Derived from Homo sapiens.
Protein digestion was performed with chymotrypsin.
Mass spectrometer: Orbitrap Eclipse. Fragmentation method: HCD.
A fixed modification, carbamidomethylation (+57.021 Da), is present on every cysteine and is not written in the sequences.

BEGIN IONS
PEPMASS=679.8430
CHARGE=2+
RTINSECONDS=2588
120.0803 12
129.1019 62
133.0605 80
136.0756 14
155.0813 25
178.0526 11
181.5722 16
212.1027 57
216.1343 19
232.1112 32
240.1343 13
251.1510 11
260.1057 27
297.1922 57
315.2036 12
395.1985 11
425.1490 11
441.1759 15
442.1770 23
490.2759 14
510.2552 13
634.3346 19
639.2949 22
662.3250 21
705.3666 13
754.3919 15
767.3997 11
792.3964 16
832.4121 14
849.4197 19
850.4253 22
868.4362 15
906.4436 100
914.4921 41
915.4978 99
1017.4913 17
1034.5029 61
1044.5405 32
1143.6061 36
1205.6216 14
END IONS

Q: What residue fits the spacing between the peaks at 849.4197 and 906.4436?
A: The peaks are 57.0239 apart, matching glycine (G) with residue mass 57.0215.

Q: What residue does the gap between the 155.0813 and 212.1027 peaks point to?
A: The gap comes to 57.0214. The residue that fits is glycine (G), residue mass 57.0215.

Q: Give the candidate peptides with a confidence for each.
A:
1) GPGLQGGSAGSPARF | 0.99

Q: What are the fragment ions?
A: 490.2759 [y4] | 634.3346 [y6] | 705.3666 [y7] | 792.3964 [y8] | 849.4197 [y9] | 906.4436 [y10] | 1034.5029 [y11] | 155.0813 [b2] | 212.1027 [b3] | 120.0803 [imm. F]

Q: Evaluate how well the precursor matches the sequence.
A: The error is -1.8 ppm relative to the theoretical m/z of 679.8442.

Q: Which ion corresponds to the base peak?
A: m/z 906.4436: y10, the last 10 residues (GGSAGSPARF), charge 1+.